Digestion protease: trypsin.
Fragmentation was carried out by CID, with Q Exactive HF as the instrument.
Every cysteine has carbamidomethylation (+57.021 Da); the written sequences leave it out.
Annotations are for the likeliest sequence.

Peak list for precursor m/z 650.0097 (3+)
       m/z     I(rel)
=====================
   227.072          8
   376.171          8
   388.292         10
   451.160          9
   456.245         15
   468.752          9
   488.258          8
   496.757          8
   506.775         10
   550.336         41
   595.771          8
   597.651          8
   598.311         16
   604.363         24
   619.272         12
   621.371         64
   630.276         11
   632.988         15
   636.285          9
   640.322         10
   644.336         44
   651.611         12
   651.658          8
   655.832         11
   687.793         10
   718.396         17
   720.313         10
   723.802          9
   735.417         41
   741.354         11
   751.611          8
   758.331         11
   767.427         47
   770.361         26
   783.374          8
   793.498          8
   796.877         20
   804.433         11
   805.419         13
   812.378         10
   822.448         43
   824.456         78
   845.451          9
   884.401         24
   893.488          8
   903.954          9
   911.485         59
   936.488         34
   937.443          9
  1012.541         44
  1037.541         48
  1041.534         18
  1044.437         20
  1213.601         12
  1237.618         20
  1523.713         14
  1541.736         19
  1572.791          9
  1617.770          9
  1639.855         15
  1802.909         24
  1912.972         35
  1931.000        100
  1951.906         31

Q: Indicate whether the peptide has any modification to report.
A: Modifications to report: none.

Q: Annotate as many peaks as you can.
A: y3 +LKK at 388.292 | y5 +SE at 604.363 | y6 +Y at 767.427 | y7 +G at 824.456 | y8 +S at 911.485 | y8^2+ at 456.245 | y9 +T at 1012.541 | y9^2+ at 506.775 | y11 +SN at 1213.601 | b5 at 550.336 | b6 +A at 621.371 | b7 +N at 735.417 | b8 +S at 822.448 | b9 +N at 936.488 | b9^2+ at 468.752 | b10 +T at 1037.541 | y8-H2O at 893.488 | y11-H2O^2+ at 598.311 | y17-NH3 at 1802.909 | b7-NH3 at 718.396 | b8-H2O at 804.433 | b8-NH3 at 805.419 | parent-NH3^3+ at 644.336

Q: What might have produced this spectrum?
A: KPNPLANSNTSGYSELKK
Posterior probability: 0.99

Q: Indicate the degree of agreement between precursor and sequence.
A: The mass error is +0.6 ppm, as the calculated m/z is 650.0093.

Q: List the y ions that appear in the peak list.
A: y3, y5, y6, y7, y8, y9 and y11.

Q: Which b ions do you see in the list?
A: b5, b6, b7, b8, b9 and b10.